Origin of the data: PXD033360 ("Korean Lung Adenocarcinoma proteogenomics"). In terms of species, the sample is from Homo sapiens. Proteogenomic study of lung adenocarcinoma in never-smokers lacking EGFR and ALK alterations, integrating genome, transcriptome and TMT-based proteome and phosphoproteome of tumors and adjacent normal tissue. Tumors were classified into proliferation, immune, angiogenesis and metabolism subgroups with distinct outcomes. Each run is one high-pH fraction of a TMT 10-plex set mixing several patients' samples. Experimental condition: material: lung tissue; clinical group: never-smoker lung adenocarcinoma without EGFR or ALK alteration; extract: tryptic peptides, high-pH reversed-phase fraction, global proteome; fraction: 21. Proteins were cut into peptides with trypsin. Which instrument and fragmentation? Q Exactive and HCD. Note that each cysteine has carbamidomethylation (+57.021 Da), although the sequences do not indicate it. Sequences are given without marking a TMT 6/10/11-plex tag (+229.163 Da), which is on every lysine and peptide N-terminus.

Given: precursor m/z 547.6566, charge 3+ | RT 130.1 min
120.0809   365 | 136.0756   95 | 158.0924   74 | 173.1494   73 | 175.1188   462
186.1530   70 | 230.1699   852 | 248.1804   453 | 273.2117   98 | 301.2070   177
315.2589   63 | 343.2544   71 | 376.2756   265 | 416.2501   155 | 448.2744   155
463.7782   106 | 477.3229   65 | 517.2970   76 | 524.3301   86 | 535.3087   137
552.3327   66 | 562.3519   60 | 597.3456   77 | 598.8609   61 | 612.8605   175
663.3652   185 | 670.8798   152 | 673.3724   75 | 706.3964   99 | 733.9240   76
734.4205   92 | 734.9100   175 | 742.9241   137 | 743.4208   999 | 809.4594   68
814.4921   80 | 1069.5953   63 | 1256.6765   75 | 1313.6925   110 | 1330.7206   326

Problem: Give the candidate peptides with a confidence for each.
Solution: AFSQFGKLER (confidence 99%)

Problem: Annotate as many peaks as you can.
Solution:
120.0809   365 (imm F) | 136.0756   95 (?) | 158.0924   74 (y1-NH3) | 173.1494   73 (?) | 175.1188   462 (y1)
186.1530   70 (?) | 230.1699   852 (tag ion) | 248.1804   453 (?) | 273.2117   98 (a1) | 301.2070   177 (b1)
315.2589   63 (?) | 343.2544   71 (?) | 376.2756   265 (?) | 416.2501   155 (?) | 448.2744   155 (b2)
463.7782   106 (?) | 477.3229   65 (?) | 517.2970   76 (b3-H2O) | 524.3301   86 (?) | 535.3087   137 (b3)
552.3327   66 (?) | 562.3519   60 (internal FGK) | 597.3456   77 (y8++) | 598.8609   61 (?) | 612.8605   175 (b7++)
663.3652   185 (b4) | 670.8798   152 (y9++) | 673.3724   75 (?) | 706.3964   99 (?) | 733.9240   76 (b9++)
734.4205   92 (b9++ isotope) | 734.9100   175 (?) | 742.9241   137 (?) | 743.4208   999 (?) | 809.4594   68 (?)
814.4921   80 (y5-NH3) | 1069.5953   63 (?) | 1256.6765   75 (?) | 1313.6925   110 (?) | 1330.7206   326 (?)

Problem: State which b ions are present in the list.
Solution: b1, b2, b3, b4, b7 and b9.